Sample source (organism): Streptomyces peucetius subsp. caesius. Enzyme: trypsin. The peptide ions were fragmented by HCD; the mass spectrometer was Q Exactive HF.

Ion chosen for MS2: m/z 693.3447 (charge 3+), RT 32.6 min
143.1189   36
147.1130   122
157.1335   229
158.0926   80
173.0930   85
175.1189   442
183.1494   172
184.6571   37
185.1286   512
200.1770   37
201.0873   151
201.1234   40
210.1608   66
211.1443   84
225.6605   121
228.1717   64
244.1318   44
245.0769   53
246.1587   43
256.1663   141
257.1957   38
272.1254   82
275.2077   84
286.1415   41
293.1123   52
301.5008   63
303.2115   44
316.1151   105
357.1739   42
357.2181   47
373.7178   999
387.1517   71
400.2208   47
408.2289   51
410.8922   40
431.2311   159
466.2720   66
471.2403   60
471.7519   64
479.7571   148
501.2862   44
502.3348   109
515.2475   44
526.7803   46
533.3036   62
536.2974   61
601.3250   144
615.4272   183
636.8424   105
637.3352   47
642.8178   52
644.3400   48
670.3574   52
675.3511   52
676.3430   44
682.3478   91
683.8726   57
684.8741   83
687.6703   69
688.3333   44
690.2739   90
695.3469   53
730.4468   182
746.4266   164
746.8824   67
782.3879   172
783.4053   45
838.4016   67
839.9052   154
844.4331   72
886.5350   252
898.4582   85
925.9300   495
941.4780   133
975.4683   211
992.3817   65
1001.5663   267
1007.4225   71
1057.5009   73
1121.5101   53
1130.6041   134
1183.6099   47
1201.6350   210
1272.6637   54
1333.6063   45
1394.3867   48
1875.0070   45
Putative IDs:
1) KVGDDAEYELPN(deam)GRTASVR - 0.99
PTMs: deamidation on N12
Share of listed intensity explained: 49%
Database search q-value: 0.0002
Fragment matches: y1 175.1189, y5 533.3036, y7 746.4266, y7^2+ 373.7178, y8^2+ 431.2311, y9^2+ 479.7571, y10^2+ 536.2974, y12^2+ 682.3478, y13^2+ 746.8824, y14^2+ 782.3879, y15^2+ 839.9052, y17^2+ 925.9300, y18^2+ 975.4683, b2 228.1717, b4 400.2208, b5 515.2475, b9 1007.4225, y1-NH3 158.0926, y8-NH3 844.4331, y9-NH3 941.4780, y9-NH3^2+ 471.2403, y11-NH3 1183.6099, b2-H2O 210.1608, b2-NH3 211.1443, a2 200.1770, a3 257.1957, prec-NH3^3+ 687.6703, int(TA) 173.0930, int(AE) 201.0873, int(VGD) 272.1254, int(EY) 293.1123, int(DAE) 316.1151, int(VGDD) 387.1517